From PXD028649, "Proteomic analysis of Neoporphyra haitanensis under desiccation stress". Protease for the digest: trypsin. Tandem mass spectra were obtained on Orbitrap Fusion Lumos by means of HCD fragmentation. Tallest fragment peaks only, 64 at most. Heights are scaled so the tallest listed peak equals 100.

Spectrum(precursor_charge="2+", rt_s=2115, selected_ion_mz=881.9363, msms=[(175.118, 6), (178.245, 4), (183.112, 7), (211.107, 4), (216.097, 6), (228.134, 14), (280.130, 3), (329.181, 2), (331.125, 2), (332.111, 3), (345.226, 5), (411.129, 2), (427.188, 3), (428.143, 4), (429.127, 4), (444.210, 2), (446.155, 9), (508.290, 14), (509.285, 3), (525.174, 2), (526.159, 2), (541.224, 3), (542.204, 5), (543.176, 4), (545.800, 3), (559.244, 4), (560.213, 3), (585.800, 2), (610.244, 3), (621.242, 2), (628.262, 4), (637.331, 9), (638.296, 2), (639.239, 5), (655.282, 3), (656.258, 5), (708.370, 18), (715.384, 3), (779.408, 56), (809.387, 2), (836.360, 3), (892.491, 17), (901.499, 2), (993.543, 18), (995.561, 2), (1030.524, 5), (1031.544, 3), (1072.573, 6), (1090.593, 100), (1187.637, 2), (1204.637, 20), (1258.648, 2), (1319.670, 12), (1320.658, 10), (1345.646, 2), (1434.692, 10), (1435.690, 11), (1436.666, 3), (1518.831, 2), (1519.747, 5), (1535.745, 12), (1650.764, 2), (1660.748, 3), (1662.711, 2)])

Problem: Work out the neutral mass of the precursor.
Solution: Mass (neutral) 1761.858 Da, computed as (m/z − 1.00728) × 2.

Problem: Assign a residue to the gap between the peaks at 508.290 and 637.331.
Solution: Observed 129.041, residue mass 129.043, matched to glutamate (E).

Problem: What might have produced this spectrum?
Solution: INTDDNPTIAAEYGIR
Certainty: very high, 99%
Alternatives: none close

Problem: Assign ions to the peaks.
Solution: 175.118: y1; 345.226: y3; 508.290: y4; 637.331: y5; 708.370: y6; 779.408: y7; 892.491: y8; 993.543: y9; 1090.593: y10; 545.800: y10^2+; 1204.637: y11; 1319.670: y12; 1434.692: y13; 1535.745: y14; 228.134: b2; 329.181: b3; 444.210: b4; 559.244: b5; 1072.573: y10-H2O; 211.107: b2-NH3; 427.188: b4-NH3; 541.224: b5-H2O; 656.258: b6-NH3; 216.097: NT internal; 331.125: NTD internal; 332.111: TDD internal; 446.155: NTDD internal; 1435.690: y13 M+1

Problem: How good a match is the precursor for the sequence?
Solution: The theoretical value, m/z 881.9339, yields a relative error of +2.7 ppm.

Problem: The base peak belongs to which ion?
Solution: At m/z 1090.593: y10, corresponding to the last 10 residues (PTIAAEYGIR), charge 1+.

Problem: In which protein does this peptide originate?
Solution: Thioredoxin (trxA, P50254, Pyropia yezoensis), residues 57 to 72.